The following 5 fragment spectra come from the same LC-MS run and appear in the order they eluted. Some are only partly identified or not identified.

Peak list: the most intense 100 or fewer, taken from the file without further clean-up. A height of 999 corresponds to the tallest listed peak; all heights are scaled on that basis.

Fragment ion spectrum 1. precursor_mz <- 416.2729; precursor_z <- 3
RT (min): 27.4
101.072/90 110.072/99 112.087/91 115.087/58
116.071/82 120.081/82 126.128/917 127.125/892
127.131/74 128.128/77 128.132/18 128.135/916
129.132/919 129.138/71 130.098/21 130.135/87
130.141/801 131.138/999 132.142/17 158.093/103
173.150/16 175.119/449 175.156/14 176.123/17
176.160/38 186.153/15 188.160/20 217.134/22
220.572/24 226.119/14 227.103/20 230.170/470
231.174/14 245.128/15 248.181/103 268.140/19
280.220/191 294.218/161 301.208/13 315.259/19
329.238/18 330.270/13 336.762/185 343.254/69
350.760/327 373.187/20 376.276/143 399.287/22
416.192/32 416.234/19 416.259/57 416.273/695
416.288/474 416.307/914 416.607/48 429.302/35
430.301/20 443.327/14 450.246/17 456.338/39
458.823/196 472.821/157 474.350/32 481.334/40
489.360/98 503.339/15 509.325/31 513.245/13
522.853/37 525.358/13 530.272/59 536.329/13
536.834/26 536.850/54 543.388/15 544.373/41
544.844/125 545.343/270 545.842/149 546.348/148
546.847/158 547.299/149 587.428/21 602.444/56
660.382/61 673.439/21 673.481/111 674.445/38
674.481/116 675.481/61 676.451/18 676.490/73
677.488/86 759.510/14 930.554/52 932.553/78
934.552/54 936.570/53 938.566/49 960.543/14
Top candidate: not identified

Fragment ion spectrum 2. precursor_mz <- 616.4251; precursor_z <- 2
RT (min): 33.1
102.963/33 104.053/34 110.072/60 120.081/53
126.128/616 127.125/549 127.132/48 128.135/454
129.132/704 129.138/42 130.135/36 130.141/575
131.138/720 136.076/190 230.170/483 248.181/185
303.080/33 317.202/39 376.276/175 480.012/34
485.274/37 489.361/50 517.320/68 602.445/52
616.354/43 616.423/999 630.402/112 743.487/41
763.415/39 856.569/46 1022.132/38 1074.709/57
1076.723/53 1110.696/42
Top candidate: no reliable match

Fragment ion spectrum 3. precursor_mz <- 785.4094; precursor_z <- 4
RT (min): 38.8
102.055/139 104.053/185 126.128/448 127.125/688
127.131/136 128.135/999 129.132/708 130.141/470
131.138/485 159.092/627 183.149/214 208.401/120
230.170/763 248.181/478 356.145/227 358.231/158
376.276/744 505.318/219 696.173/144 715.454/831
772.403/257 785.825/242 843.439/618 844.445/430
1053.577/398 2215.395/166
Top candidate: [TMT6plex]-SPETQAPLWTPEEINQGAMNPLEK[TMT6plex]
Chance of being right: 0.90
Lower-ranked matches: none close
Share of listed intensity explained: 87%
Peak annotations: 128.135 = tag reporter, 715.454 = y4, 230.170 = cleaved tag, 376.276 = y1, 129.132 = tag reporter, 127.125 = tag reporter, 159.092 = immonium W, 843.439 = b6, 131.138 = tag reporter, 130.141 = tag reporter, 126.128 = tag reporter, 844.445 = b6 13C, 1053.577 = b8, 772.403 = b5, 356.145 = int(PEE), 505.318 = y2, 104.053 = immonium M, 358.231 = y4++, 102.055 = immonium E, 127.131 = tag reporter

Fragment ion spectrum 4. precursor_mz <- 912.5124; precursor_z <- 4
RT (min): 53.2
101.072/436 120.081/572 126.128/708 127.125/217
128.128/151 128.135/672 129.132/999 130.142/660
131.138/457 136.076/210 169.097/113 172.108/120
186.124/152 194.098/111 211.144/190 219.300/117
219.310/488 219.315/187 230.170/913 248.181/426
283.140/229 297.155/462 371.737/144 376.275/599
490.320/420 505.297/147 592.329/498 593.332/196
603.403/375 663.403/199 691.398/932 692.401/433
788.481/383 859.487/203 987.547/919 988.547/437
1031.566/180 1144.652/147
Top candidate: unassigned
Some peaks fit a peptide that may have been co-isolated: [TMT6plex]-FQSVPAQPGQTSPLLQYFGILLDQGQLNK[TMT6plex], charge 4, m/z 912.25; its peaks: 376.275 = y1, 490.320 = y2, 505.297 = b2, 592.329 = b3, 603.403 = y3, 691.398 = b4, 788.481 = y5, 859.487 = b6, 987.547 = b7, 1031.566 = y7, 1144.652 = y8

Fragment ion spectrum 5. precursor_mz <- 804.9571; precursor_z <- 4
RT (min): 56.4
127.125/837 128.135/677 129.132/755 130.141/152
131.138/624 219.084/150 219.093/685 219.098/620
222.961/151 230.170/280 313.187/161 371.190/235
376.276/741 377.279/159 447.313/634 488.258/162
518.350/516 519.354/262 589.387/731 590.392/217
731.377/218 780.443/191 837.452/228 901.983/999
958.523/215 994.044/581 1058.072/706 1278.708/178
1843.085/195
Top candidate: no peptide assigned

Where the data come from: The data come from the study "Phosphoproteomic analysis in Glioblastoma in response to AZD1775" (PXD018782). The analysed material came from Homo sapiens. The peptides result from digestion with trypsin. Tandem mass spectra were obtained by HCD.